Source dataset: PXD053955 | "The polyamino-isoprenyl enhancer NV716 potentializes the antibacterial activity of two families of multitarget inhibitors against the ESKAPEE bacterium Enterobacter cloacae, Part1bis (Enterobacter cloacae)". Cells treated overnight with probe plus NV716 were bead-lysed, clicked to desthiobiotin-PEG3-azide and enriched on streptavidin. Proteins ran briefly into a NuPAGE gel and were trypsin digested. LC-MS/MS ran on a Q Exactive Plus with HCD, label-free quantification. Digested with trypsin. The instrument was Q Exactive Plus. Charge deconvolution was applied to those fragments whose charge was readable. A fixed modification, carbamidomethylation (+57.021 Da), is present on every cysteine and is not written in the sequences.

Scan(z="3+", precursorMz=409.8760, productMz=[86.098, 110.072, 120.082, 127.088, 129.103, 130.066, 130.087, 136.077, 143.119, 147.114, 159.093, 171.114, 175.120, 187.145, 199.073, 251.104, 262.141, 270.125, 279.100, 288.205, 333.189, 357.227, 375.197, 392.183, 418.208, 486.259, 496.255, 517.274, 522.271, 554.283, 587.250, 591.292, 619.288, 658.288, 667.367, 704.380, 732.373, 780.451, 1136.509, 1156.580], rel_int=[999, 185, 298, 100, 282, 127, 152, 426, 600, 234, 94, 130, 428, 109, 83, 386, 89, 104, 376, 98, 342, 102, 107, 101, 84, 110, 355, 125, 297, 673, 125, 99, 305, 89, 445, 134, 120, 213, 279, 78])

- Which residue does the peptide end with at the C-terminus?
  R, arginine.

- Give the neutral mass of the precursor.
  With 1.00728 as the proton mass, (m/z − 1.00728) × 3 = 1226.606 Da.

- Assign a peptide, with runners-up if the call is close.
  1. AFRDELYSAR 99%

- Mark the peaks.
  86.098 is immonium L/I, 120.082 is immonium F, 136.077 is immonium Y, 175.120 is y1, 333.189 is y3, 418.208 is y7-H2O 2+, 496.255 is y4, 591.292 is a5, 619.288 is b5, 704.380 is a6, 732.373 is b6, 1156.580 is y9